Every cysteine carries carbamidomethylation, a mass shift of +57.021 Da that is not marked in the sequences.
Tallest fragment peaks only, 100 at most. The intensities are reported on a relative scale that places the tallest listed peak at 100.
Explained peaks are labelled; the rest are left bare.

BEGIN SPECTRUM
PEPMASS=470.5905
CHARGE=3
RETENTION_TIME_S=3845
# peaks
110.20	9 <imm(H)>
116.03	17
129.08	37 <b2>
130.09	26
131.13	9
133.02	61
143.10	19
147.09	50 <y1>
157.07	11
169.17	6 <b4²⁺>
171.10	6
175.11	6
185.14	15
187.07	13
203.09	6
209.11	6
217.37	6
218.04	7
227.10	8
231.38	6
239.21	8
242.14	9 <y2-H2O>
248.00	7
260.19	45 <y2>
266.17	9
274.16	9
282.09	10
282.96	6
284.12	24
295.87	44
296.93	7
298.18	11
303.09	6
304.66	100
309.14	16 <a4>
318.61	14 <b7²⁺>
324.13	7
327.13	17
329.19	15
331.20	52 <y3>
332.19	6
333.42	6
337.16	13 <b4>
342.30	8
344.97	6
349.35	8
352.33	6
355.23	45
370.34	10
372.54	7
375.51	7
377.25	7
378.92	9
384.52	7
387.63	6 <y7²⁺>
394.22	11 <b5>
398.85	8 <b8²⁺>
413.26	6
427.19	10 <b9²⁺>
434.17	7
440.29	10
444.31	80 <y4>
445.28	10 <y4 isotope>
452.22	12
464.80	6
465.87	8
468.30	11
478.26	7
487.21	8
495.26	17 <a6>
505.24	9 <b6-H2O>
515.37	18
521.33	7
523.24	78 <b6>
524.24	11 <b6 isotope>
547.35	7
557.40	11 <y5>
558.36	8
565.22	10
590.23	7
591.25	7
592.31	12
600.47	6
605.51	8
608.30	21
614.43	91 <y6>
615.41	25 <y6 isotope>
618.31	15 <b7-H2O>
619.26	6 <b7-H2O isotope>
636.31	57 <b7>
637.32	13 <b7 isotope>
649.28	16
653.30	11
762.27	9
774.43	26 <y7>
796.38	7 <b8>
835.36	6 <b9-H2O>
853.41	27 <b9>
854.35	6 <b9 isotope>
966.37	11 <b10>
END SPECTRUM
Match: AGAHGELCGILAIK (confidence 99%)
Modifications: only the fixed ones
Calculated monoisotopic mass: 1408.7497 Da
Precursor mass error: +0.0 ppm
Share of listed intensity explained: 48%
Bond coverage: 11 of 13
Residues the ladder does not order: A1-G2, A3-H4

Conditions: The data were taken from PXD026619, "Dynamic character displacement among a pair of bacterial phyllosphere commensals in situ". The study's record names Rhizobium sp. Leaf68 and Sphingomonas sp. Leaf257. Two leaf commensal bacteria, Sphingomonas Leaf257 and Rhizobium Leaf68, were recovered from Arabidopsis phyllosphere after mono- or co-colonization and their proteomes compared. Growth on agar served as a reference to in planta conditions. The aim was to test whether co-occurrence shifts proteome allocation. The sample was digested using trypsin. Spectra were acquired by HCD fragmentation; the instrument was Orbitrap Fusion. Expect fragment mass errors of up to 0.5 m/z.